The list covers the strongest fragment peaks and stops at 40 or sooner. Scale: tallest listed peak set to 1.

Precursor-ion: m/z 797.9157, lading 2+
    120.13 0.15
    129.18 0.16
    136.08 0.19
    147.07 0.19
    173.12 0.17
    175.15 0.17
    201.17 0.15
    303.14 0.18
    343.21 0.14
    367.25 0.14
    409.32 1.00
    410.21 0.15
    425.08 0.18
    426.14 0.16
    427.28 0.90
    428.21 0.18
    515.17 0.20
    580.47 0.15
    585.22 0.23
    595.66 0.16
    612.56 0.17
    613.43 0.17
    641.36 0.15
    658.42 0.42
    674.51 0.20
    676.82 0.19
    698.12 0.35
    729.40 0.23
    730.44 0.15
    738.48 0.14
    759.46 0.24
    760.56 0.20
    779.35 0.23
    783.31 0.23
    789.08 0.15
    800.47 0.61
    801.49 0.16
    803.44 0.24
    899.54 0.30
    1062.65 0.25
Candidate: SIGFGAYVAAPEEKR
Confidence: confident
Next best: -
Modified residues: none
Intensity explained: 37%
Cleavages seen: 8 of 14
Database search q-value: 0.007
From protein: ATP-dependent Clp protease ATP-binding subunit ClpX (clpX, A0A147IPJ9)
Order not shown by the fragments: S1-I2, G3-A6, P11-E13
Assigned peaks: {"y7": 800.47, "y5": 658.42, "y13^2+": 698.12, "y8": 899.54, "y9": 1062.65, "y6": 729.40, "imm Y": 136.08, "y2": 303.14, "a2": 173.12, "y1": 175.15, "y7 iso1": 801.49, "y5-NH3": 641.36, "b2": 201.17, "imm F": 120.13, "precursor-H2O^2+": 789.08}

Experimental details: The study covers Rhizobium sp. Leaf68 and Sphingomonas sp. Leaf257. The protease here was trypsin. Fragmentation by HCD; spectra measured on Orbitrap Fusion. MS2 resolution: low (0.5 m/z tolerance).